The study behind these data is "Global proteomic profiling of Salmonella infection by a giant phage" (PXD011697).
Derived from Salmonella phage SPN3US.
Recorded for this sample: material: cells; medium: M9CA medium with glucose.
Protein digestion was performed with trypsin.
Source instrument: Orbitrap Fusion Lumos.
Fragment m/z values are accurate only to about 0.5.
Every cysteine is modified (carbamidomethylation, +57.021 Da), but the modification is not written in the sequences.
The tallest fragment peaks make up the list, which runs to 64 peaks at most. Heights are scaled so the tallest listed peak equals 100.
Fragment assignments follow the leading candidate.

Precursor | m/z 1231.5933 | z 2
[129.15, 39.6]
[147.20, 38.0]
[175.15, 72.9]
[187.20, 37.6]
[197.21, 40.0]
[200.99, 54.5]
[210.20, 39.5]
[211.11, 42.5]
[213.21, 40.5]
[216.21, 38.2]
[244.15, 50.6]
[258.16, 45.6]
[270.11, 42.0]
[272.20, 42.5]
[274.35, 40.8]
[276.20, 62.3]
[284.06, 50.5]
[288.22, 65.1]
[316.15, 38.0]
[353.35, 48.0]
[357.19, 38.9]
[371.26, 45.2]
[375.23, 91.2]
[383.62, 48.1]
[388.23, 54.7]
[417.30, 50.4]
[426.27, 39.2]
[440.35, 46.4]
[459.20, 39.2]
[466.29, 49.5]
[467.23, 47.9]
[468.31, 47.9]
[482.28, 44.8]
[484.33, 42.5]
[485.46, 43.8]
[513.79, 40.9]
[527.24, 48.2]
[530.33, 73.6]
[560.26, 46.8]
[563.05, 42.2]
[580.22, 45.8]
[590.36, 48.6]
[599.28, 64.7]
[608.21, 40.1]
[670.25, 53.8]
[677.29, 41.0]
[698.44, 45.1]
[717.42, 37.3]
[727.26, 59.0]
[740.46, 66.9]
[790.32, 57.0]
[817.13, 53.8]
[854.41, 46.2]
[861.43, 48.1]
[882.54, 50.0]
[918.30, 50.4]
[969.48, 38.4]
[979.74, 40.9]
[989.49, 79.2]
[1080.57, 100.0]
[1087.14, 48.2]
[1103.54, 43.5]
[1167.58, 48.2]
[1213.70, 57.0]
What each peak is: 147.20 is y1 +K, 276.20 is y2 +E, 590.36 is y5 +NEA, 790.32 is y7 +SL, 861.43 is y8 +A, 918.30 is y9 +G, 989.49 is y10 +A, 1103.54 is y11 +N, 213.21 is b2 +DP, 284.06 is b3 +A, 371.26 is b4 +S, 484.33 is b5 +L, 599.28 is b6 +D, 670.25 is b7 +A, 817.13 is b8 +M(+15.99)
Peptide matches:
1. DPASLDAM(+15.99)NTLLTNAGASLNEAEK, probability 0.99
Modified residues: oxidation on M8; Chemical formula: C101H168N28O41S; Calculated monoisotopic mass: 2461.1642 Da; Mass error: +3.2 ppm; Explained intensity: 25%; Cleavages seen: 15 of 23; Order not fixed by the main ion series: D1-P2, N9-T13, S18-L19, N20-A22